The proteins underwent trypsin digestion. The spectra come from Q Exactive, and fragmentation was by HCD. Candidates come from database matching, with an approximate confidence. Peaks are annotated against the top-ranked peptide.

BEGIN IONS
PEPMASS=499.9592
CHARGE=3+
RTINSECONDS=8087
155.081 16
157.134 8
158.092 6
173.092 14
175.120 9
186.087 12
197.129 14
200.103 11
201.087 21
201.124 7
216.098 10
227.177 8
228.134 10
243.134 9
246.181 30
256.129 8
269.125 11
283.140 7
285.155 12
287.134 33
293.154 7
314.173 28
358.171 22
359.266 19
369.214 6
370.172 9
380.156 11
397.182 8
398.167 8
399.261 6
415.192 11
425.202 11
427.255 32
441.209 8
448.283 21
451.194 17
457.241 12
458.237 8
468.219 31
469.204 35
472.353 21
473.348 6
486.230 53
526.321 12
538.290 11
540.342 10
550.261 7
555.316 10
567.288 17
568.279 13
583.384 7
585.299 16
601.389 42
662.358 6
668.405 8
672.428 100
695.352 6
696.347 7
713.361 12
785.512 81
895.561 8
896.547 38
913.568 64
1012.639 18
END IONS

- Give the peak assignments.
  155.081,int. AT-H2O
158.092,int. NA-CO
173.092,int. AT
186.087,int. NA
200.103,b3
201.087,int. AE
216.098,int. TN
227.177,int. LL
228.134,int. VQ
243.134,int. EL
246.181,y2
269.125,int. ATN-H2O
283.140,b4-H2O
285.155,int. NAV
287.134,int. ATN
314.173,int. IAE
358.171,int. AATN
359.266,y3
397.182,b5-H2O
398.167,b5-NH3
415.192,b5
427.255,int. IAEL
448.283,y8-H2O++
458.237,a6
468.219,b6-H2O
469.204,b6-NH3
472.353,y4
486.230,b6
567.288,b7-H2O
583.384,y5-H2O
585.299,b7
601.389,y5
672.428,y6
695.352,b8-H2O
713.361,b8
785.512,y7
895.561,y8-H2O
896.547,y8-NH3
913.568,y8
1012.639,y9

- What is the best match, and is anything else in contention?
  GAATNAVQIAELLVK
P(correct): 0.99

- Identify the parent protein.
  Aspartate-semialdehyde dehydrogenase (asd, O67716), residues 322 to 336.

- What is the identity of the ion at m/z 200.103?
  Ion b3 is the peak at m/z 200.103: the first 3 residues (GAA), charge 1+.

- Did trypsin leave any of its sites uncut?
  Count: 0.